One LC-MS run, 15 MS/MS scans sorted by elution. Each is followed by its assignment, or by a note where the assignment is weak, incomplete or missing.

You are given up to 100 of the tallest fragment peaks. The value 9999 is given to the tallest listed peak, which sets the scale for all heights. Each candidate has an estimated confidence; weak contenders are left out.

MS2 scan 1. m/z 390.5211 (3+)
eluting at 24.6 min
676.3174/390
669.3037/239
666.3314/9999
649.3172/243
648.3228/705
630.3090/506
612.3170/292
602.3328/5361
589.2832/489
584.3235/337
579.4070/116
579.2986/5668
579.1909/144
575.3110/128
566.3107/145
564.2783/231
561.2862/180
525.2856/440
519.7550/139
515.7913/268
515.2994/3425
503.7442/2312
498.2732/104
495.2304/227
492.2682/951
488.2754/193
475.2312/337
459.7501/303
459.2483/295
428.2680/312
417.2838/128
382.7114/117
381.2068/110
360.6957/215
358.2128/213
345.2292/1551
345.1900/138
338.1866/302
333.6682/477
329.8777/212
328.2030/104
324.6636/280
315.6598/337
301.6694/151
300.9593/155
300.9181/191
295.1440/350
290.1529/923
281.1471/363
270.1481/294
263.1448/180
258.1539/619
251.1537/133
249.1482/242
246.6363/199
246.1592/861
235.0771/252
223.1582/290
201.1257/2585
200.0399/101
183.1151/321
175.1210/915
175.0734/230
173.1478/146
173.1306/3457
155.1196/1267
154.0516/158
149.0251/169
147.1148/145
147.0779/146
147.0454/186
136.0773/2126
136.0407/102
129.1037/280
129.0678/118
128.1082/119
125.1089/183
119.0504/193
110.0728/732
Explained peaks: [(175.12, "y1 +R"), (338.19, "y2 +Y"), (564.28, "y4 +PE"), (360.70, "y5++ +R"), (475.23, "y7++ +ND"), (503.74, "y8++ +G"), (495.23, "y8-NH3++"), (136.08, "imm. Y")]
Hits: {"YGNDRPEYR": "85%"}
PTMs: none
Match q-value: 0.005
From protein: Alpha-glucosidase (KII88_07555, A0AB35G0W7)
Species: Leuconostoc gelidum
Precursor neutral mass: 1168.541 Da
Further peaks fit a co-eluting peptide: ISSM[Oxidation]VAR, 2+, precursor 390.21. Ions: b2 201.13, y2 246.16, y3 345.23, y4 492.27, y5 579.30, y6 666.33

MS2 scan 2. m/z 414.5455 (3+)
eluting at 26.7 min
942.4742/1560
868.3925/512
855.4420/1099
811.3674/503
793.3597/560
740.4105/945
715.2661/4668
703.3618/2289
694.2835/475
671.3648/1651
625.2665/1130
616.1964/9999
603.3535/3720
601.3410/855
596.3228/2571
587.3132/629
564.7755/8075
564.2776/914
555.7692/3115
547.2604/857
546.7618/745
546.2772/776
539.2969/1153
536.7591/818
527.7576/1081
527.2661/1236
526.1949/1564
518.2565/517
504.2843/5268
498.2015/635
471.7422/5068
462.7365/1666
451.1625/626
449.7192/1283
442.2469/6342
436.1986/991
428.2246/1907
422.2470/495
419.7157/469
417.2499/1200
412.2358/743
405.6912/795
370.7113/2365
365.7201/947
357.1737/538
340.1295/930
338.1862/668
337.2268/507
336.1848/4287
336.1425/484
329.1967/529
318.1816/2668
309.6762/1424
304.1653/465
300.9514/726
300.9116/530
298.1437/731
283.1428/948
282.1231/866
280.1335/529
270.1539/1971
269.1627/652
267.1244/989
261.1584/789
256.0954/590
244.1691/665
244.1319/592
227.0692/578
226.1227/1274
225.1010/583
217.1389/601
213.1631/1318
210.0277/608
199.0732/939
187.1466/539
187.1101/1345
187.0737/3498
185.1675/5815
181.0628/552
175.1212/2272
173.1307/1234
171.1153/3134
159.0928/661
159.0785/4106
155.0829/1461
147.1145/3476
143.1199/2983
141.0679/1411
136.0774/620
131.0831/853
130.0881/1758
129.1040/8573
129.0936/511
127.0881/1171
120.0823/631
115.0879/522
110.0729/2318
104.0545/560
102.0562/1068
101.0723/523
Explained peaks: [(147.11, "y1 +K"), (261.16, "y2 +N"), (131.08, "y2++"), (527.27, "y8++"), (129.10, "y1-H2O"), (130.09, "y1-NH3"), (244.13, "y2-NH3"), (101.07, "imm. Q"), (104.05, "imm. M"), (120.08, "imm. F"), (159.09, "imm. W")]
Hits: {"TSQSWFMINK": "30%"}
Precursor neutral mass: 1240.615 Da

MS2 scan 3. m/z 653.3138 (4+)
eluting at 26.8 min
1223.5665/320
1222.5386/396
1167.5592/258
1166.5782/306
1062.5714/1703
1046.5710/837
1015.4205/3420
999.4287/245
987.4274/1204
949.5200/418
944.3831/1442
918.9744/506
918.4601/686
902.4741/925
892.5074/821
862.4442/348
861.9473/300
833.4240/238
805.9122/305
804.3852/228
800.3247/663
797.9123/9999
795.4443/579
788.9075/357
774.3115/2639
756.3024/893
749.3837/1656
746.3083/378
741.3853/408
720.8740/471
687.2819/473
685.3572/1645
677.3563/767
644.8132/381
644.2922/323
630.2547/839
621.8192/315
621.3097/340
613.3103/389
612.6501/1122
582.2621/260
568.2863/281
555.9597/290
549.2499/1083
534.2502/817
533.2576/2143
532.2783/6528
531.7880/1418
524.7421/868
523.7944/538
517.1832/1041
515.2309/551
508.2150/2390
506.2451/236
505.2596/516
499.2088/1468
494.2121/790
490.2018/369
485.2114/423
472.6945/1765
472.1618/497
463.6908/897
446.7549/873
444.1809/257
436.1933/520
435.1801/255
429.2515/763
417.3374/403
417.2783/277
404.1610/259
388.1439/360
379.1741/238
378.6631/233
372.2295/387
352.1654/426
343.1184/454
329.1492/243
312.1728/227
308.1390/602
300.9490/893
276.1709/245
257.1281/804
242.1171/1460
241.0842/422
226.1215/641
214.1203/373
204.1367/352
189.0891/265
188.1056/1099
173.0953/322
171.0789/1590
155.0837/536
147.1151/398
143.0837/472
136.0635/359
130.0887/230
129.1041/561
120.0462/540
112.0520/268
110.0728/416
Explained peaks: none made
Hits: unassigned
Precursor neutral mass: 2609.226 Da

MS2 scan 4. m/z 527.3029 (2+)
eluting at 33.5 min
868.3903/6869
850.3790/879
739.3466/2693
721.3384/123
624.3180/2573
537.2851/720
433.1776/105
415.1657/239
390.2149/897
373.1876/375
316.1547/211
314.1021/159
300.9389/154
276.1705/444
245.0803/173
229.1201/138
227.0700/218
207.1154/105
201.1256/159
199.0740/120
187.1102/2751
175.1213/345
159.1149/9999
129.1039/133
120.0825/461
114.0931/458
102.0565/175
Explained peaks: none made
Hits: no reliable match
Precursor neutral mass: 1052.591 Da

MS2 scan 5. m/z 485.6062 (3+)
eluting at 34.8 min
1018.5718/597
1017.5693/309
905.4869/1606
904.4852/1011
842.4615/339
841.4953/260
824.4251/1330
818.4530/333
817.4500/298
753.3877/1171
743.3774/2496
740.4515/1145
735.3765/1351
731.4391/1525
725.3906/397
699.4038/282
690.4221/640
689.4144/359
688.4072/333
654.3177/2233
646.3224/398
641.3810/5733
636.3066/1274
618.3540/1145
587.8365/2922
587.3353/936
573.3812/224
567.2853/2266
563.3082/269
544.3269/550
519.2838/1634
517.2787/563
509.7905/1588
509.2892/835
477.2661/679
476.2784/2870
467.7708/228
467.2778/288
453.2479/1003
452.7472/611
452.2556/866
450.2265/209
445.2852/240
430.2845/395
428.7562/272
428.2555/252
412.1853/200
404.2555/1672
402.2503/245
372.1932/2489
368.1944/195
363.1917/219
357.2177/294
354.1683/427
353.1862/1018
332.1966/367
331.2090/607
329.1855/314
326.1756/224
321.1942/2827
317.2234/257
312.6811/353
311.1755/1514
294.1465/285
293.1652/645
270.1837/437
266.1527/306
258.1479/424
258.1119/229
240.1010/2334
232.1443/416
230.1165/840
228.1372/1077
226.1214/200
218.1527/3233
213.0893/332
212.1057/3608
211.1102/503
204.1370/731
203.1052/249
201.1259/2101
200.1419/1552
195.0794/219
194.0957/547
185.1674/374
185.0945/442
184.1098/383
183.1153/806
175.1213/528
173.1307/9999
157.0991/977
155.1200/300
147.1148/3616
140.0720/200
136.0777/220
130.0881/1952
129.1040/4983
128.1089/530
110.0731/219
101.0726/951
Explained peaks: none made
Hits: no confident match
Precursor neutral mass: 1453.797 Da

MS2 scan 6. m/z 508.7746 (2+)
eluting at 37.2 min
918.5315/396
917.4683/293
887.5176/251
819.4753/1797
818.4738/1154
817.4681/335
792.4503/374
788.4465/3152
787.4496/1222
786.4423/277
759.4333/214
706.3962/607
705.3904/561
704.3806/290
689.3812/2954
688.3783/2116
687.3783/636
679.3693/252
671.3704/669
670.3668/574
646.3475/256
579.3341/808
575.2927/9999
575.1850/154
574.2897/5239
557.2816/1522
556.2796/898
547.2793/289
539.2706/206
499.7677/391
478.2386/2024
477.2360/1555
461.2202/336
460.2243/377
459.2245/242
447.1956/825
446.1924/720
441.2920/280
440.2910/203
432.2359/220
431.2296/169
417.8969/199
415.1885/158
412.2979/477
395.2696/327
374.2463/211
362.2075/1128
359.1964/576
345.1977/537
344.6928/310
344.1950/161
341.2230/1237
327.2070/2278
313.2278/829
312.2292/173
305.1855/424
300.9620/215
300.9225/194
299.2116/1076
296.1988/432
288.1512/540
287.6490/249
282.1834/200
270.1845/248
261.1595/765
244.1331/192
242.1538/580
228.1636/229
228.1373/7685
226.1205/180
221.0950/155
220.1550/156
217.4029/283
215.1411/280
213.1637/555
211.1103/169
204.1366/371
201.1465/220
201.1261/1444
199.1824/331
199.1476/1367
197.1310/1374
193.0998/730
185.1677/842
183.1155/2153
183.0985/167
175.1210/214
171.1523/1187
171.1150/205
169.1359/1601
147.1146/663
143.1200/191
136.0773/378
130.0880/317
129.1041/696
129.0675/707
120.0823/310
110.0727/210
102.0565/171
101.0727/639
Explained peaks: [(147.11, "y1 +K"), (261.16, "y2 +N"), (374.25, "y3 +L"), (917.47, "y8"), (415.19, "b4"), (129.10, "y1-H2O"), (130.09, "y1-NH3"), (244.13, "y2-NH3"), (211.11, "b2-H2O"), (201.13, "a2"), (499.77, "precursor-H2O++"), (102.06, "imm. E")]
Hits: {"VEDADLLNK": "70%"}
Precursor neutral mass: 1015.535 Da

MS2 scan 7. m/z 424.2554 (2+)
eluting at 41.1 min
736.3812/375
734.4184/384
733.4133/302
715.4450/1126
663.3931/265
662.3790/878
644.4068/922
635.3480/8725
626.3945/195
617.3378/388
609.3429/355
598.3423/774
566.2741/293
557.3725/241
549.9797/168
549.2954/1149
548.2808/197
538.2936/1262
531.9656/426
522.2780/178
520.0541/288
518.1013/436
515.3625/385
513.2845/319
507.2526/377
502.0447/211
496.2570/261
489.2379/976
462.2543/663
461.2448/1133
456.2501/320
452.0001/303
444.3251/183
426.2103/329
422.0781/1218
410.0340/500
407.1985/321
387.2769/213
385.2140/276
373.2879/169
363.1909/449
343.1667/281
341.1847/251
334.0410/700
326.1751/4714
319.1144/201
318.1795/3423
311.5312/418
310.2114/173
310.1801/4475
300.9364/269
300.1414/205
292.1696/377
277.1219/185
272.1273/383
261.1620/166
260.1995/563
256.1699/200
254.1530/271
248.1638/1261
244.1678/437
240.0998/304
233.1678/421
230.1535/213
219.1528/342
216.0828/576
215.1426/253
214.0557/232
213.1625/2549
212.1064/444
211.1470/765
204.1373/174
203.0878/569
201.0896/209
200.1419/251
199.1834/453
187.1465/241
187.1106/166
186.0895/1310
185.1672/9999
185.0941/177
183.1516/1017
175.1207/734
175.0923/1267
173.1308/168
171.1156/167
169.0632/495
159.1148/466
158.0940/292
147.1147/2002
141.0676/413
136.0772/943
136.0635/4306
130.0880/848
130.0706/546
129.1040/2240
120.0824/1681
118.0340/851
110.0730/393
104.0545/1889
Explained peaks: [(147.11, "y1 +K"), (310.18, "y2 +Y"), (538.29, "y4 +LD"), (635.35, "y5 +P"), (318.18, "y5++"), (734.42, "y6 +V"), (213.16, "b2 +IV"), (129.10, "y1-H2O"), (130.09, "y1-NH3"), (292.17, "y2-H2O"), (407.20, "y3-H2O"), (617.34, "y5-H2O"), (185.17, "a2"), (183.15, "int PL-CO"), (211.15, "int PL"), (326.18, "int PLD"), (489.24, "int PLDY"), (136.08, "imm. Y")]
Hits: {"IVPLDYK": "75%"}
Precursor neutral mass: 846.496 Da

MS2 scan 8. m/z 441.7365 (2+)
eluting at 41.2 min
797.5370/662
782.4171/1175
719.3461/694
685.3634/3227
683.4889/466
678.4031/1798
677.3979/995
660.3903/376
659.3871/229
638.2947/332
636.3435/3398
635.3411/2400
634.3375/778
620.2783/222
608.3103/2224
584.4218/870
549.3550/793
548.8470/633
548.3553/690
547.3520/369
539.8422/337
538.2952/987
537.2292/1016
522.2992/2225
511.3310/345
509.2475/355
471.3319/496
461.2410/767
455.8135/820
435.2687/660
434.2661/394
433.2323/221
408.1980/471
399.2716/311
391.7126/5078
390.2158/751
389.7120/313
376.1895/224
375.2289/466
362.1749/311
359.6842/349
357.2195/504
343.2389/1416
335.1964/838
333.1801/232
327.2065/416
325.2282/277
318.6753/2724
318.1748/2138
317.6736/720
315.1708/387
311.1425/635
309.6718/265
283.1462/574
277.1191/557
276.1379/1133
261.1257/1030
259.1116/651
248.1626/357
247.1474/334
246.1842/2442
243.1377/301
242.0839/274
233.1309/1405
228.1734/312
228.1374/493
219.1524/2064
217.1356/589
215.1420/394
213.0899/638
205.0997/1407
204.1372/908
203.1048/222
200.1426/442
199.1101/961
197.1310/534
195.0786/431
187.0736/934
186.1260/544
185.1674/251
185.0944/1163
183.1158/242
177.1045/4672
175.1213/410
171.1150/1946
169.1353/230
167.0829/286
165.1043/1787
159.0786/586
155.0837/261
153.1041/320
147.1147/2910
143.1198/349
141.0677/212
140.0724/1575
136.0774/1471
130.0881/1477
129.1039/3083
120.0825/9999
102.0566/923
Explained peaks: none made
Hits: unassigned
Precursor neutral mass: 881.458 Da

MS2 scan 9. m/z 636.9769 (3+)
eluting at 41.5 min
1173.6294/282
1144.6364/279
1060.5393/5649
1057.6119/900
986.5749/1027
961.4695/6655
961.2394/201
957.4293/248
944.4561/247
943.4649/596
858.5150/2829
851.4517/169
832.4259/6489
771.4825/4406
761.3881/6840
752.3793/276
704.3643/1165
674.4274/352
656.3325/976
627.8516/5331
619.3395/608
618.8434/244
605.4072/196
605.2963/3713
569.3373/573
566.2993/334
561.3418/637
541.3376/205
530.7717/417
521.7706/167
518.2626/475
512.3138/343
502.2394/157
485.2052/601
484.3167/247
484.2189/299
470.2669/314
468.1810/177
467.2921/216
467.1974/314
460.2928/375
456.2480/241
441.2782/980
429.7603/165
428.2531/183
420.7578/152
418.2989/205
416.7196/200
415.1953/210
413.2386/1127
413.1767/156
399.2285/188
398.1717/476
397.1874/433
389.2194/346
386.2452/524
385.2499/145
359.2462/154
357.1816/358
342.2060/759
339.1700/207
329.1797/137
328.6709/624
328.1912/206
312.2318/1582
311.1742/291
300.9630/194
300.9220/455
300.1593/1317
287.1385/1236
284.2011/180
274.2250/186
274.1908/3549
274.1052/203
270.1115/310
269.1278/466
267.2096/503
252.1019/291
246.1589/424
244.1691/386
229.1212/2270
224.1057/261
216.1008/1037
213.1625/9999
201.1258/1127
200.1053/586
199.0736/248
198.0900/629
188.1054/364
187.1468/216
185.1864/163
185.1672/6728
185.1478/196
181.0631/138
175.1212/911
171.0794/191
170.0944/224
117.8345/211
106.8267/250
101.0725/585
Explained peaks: none made
Hits: unassigned
Precursor neutral mass: 1907.909 Da

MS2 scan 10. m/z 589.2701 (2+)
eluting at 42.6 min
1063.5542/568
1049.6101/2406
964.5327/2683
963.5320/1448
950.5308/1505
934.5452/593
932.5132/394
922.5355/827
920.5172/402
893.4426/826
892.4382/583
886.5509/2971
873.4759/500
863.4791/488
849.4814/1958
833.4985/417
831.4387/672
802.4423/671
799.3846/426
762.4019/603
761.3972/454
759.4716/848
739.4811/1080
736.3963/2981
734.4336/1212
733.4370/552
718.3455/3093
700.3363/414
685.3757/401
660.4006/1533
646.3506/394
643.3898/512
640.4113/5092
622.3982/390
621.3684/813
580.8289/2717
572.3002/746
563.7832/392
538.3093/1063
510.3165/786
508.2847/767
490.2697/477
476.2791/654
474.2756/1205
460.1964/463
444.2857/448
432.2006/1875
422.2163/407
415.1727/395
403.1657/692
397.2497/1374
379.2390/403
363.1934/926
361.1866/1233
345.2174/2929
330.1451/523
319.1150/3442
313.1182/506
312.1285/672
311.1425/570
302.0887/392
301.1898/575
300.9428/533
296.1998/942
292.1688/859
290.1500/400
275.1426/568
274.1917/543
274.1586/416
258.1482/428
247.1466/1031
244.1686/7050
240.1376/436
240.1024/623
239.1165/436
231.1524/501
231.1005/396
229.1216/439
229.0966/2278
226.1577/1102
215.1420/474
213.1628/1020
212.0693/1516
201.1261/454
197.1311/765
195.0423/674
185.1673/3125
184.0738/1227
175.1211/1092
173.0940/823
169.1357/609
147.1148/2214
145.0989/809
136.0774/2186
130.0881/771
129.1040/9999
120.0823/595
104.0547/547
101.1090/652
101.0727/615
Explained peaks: none made
Hits: unassigned
Precursor neutral mass: 1176.526 Da

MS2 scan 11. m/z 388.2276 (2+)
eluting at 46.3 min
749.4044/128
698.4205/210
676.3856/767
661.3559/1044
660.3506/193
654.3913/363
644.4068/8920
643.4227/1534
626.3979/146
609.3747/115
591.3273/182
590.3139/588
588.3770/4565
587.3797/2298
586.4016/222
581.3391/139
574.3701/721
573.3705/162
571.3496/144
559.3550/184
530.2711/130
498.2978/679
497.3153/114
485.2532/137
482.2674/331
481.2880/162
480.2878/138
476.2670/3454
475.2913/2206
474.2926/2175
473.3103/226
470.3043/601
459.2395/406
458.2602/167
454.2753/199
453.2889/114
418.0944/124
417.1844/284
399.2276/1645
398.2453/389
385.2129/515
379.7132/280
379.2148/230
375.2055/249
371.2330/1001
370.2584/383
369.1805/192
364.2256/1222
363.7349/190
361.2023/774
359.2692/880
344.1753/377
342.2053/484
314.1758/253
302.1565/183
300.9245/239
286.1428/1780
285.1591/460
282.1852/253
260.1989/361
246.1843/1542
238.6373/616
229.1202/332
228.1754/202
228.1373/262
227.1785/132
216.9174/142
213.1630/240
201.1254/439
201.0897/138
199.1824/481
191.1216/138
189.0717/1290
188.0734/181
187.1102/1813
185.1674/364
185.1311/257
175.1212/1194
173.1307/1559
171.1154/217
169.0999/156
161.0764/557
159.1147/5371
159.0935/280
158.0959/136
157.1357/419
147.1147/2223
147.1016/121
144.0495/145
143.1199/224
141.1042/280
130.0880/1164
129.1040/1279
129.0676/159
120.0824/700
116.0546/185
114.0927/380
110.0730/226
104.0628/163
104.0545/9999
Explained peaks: [(147.11, "y1 +K"), (246.18, "y2 +V"), (359.27, "y3 +L"), (171.12, "b2 +GL"), (286.14, "b3 +D"), (417.18, "b4 +M"), (530.27, "b5 +L"), (129.10, "y1-H2O"), (130.09, "y1-NH3"), (228.18, "y2-H2O"), (143.12, "a2"), (379.71, "precursor-NH3++"), (104.05, "imm. M")]
Hits: {"GLDMLVK": "45%"}
Precursor neutral mass: 774.441 Da
Further peaks fit a co-eluting peptide: MGLNLVK, 2+, precursor 387.74. Ions: b2 189.07, b3 302.16, y4 473.31, y5 586.40, y6 643.42

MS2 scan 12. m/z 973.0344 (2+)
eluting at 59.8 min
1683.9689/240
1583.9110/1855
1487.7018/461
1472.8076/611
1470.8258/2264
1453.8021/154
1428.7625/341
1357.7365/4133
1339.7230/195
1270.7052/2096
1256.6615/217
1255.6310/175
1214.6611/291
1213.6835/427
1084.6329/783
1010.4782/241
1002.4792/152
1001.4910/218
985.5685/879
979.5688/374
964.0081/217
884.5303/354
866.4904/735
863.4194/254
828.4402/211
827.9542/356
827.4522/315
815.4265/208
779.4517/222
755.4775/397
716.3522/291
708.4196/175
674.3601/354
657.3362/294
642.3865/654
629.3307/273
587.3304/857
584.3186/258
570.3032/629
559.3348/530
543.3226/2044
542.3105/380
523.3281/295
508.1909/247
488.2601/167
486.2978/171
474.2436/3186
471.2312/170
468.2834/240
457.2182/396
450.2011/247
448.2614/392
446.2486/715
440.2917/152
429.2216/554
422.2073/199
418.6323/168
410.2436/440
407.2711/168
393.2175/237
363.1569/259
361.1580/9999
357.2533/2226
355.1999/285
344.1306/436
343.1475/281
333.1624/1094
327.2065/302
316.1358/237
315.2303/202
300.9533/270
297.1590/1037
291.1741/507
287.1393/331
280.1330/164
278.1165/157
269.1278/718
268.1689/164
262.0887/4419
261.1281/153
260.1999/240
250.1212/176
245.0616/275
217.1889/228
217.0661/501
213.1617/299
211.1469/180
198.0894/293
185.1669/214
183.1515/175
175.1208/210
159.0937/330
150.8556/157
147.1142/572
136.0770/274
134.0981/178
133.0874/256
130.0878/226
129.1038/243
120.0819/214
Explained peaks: none made
Hits: no reliable match
Precursor neutral mass: 1944.054 Da

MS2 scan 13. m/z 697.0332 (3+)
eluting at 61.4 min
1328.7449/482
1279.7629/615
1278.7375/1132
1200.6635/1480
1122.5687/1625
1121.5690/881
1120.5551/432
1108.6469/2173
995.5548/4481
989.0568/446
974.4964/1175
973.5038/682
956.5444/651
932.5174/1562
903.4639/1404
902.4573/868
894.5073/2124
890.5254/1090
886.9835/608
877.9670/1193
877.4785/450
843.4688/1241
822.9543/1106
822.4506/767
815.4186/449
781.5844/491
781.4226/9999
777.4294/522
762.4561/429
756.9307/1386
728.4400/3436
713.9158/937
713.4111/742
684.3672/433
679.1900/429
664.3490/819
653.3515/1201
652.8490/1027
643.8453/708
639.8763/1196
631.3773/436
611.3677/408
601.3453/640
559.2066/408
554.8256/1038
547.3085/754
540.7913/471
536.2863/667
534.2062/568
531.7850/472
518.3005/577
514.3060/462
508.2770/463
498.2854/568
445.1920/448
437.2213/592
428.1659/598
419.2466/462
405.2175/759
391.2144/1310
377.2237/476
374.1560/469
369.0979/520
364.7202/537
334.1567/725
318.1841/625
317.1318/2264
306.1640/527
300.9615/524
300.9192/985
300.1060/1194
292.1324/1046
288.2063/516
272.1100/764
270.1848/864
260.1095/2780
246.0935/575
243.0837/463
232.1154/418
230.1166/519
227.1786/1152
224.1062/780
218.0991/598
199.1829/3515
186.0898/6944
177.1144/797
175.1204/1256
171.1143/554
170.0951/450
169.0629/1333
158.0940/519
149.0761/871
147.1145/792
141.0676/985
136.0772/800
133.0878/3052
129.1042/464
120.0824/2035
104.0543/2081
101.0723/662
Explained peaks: [(175.12, "y1 +R"), (306.16, "y2 +M"), (419.25, "y3 +L"), (547.31, "y4 +Q"), (684.37, "y5 +H"), (781.42, "y6 +P"), (391.21, "y6++"), (894.51, "y7 +L"), (995.55, "y8 +T"), (498.29, "y8++"), (1108.65, "y9 +L"), (554.83, "y9++"), (611.37, "y10++ +L"), (1278.74, "y11 +G"), (639.88, "y11++"), (713.41, "y12++ +F"), (756.93, "y13++ +S"), (822.45, "y14++ +M"), (186.09, "b2 +AN"), (317.13, "b3 +M"), (445.19, "b4 +Q"), (877.48, "y7-NH3"), (877.97, "y15-NH3++"), (169.06, "b2-NH3"), (300.11, "b3-NH3"), (428.17, "b4-NH3"), (559.21, "b5-NH3"), (158.09, "a2"), (171.11, "int GL"), (218.10, "int NM-CO"), (232.12, "int MQ-CO"), (246.09, "int NM"), (260.11, "int MQ"), (292.13, "int SFG"), (318.18, "int FGL"), (374.16, "int NMQ"), (405.22, "int SFGL"), (101.07, "imm. Q"), (104.05, "imm. M"), (120.08, "imm. F"), (713.92, "y12++ 13C"), (822.95, "y14++ 13C")]
Hits: {"ANMQMSFGLLTLPHQLMR isolated at M+1": "90%"}
PTMs: none
Precursor neutral mass: 2088.078 Da (M+1 peak)
Further peaks fit a co-eluting peptide: IIADLHVQPFIDPLTEIR, 3+, precursor 697.40. Ions: b2 227.18, y2 288.21, y4 518.30, y6 728.44, b7 762.46, y7 843.47, b8 890.53, y11 1328.74

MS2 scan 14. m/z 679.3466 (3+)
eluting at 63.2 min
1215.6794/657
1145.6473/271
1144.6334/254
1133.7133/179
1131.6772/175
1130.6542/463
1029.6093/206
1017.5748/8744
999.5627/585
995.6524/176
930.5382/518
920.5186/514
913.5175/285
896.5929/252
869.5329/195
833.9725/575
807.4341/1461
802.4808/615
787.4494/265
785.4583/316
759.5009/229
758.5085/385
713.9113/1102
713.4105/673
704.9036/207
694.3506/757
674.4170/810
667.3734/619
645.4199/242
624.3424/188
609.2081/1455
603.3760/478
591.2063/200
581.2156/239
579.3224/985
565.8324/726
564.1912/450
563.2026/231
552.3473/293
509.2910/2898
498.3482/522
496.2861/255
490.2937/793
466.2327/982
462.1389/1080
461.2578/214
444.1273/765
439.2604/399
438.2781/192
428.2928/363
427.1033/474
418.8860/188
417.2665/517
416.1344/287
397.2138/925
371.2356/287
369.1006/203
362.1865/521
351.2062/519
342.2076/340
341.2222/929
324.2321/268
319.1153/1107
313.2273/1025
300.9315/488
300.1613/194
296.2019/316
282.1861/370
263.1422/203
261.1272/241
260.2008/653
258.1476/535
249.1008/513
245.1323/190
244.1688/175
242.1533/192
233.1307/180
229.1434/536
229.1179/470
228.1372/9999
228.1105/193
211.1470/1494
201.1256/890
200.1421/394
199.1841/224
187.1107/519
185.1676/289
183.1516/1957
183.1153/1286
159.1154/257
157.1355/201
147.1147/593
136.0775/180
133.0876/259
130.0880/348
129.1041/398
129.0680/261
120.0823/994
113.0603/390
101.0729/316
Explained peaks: none made
Hits: no peptide assigned
Precursor neutral mass: 2035.018 Da

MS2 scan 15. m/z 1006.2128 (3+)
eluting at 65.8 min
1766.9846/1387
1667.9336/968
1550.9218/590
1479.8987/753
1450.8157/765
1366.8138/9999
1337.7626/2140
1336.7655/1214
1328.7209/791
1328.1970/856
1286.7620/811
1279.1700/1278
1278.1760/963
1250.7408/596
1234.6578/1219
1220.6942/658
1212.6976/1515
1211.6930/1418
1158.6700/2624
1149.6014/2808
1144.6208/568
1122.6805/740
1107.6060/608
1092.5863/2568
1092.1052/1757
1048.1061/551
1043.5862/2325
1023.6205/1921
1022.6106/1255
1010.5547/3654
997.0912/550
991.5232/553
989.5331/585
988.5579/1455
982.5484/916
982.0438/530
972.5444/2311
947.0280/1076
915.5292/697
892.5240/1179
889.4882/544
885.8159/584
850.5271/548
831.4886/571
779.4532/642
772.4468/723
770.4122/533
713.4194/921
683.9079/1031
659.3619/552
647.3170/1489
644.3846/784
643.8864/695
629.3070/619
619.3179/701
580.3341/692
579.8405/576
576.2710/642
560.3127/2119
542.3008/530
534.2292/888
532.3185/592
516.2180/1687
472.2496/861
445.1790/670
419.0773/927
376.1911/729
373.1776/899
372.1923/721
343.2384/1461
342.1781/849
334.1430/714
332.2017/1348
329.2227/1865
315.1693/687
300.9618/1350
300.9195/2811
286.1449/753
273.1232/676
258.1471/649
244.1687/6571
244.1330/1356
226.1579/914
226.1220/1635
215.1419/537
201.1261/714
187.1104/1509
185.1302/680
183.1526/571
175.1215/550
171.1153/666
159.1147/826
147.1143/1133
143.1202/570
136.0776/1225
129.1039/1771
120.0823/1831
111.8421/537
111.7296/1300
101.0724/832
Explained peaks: none made
Hits: unidentified
Precursor neutral mass: 3015.617 Da

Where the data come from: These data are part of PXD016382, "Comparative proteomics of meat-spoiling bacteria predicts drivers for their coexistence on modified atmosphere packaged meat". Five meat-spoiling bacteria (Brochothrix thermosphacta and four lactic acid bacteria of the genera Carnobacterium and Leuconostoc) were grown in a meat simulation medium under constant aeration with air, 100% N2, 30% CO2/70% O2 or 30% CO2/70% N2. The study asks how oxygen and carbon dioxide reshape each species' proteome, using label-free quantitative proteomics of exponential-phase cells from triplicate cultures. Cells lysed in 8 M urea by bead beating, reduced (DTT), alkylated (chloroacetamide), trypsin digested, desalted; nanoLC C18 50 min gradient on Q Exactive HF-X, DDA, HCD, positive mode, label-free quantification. Sample details: material: bacterial cells; medium: meat simulation medium; time: exponential growth phase. Protease used: trypsin. Fragmentation by HCD; spectra measured on Q Exactive HF-X.